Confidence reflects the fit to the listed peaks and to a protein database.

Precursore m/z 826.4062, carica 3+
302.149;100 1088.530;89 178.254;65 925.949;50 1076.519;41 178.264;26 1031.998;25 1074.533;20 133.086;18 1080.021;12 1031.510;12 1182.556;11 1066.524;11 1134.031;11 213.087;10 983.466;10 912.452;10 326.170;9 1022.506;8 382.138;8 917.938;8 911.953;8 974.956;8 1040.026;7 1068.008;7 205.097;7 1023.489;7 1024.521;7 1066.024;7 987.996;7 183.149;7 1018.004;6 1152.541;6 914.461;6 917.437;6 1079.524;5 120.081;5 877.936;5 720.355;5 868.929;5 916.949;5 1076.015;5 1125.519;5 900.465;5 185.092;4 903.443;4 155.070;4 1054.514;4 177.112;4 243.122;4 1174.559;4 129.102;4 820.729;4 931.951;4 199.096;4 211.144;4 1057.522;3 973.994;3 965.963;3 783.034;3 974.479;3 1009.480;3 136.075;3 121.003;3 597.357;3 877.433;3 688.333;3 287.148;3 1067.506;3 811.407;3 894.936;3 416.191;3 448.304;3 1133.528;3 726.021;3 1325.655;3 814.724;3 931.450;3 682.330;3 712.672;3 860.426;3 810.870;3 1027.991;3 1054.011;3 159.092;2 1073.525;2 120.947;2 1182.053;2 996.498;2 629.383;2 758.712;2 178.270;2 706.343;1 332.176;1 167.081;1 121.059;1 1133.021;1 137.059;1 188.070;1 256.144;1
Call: LPDPSGQWRDTRVYGVFSNPW
Confidence in the match: 99%
Modified residues: none; Molecular formula: C114H161N31O32; Theoretical neutral mass: 2476.1924 Da; Mass error: +1.8 ppm; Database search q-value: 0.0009; Protein's organism: Homo sapiens; Precursor neutral mass: 2476.197 Da; Order taken from the database: S5-D10, T11-V16
Interpreted peaks:
mz,ion
120.081,immonium F
136.075,immonium Y
159.092,immonium W
167.081,int PS-H2O
183.149,a2
185.092,int PS
205.097,y1
211.144,b2
213.087,int PD
302.149,y2
326.170,b3
416.191,y3
820.729,p-NH3+++
914.461,b16++
987.996,b17++
1022.506,b18-H2O++
1027.991,y17++
1031.510,b18++
1067.506,y18-H2O++
1068.008,y18-NH3++
1076.519,y18++
1079.524,b19-H2O++
1080.021,b19-NH3++
1088.530,b19++
1125.519,y19-NH3++
1134.031,y19++
1152.541,b10
1182.556,y20++
1325.655,y11

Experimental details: This sample is of Homo sapiens origin. Sample details: material: brain tumor tissue; clinical group: medulloblastoma; extract: HLA class II immunoprecipitation (Tü39 and L243). No digest: the peptides were measured without adding a protease. Note that the data were acquired on Orbitrap Fusion Lumos with HCD fragmentation.